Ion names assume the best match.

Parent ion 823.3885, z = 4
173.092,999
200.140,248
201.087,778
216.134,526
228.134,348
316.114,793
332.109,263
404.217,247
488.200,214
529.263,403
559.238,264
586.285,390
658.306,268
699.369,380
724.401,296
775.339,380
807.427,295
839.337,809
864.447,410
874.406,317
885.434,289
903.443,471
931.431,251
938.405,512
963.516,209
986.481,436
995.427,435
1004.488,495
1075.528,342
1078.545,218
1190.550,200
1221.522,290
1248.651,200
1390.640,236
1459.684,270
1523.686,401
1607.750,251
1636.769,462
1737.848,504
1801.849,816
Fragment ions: y7+ = 807.43, y7++ = 404.22, y8+ +G = 864.45, y9+ +V = 963.52, y10+ +D = 1078.55, y12+ +GL = 1248.65, y17+ = 1801.85, b2+ +AE = 201.09, b3+ +D = 316.11, b5+ +AT = 488.20, b9+ = 903.44, b10+ +T = 1004.49, b11+ +A = 1075.53, b14+ +EEG = 1390.64, y17-CH4SO+ = 1737.85, b9-H2O+ = 885.43, b10-H2O+ = 986.48, b11-H2O++ = 529.26, b13-H2O++ = 658.31, a2+ = 173.09, internal SK = 216.13
Proposed peptide: AEDATSKTVTAEEGVPDGHM[+15.9949]GLDVGPESSKIF (good)
Modified residues: oxidation on M20
Molecular formula: C139H220N36O54S
Calculated mass: 3289.5296 Da
Cleavages seen: 13 of 31
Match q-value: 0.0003
Protein: Probable phosphoglycerate kinase (pgk-1, P91427)
Residues: 292-323
Precursor neutral mass: 3289.525 Da
Order not fixed by the main ion series: A1-E2, A4-T5, S6-V9, E12-G14, P16-M20, G21-L22, P26-F32

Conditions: The sample was sourced from Caenorhabditis elegans. Experimental condition: strain: syp-4::ha(ie29); gfp::cosa-1(meIs8); genotype: HA-tagged SYP-4, GFP-tagged COSA-1; material: meiotic nuclei from germline; time: young adult (48 hours after L1); medium: peptone-enriched nematode growth medium with E. coli OP50; treatment: bait: anti-HA antibody (SYP-4::HA); extract: anti-HA immunoprecipitation, in-gel digestion. Protease: chymotrypsin.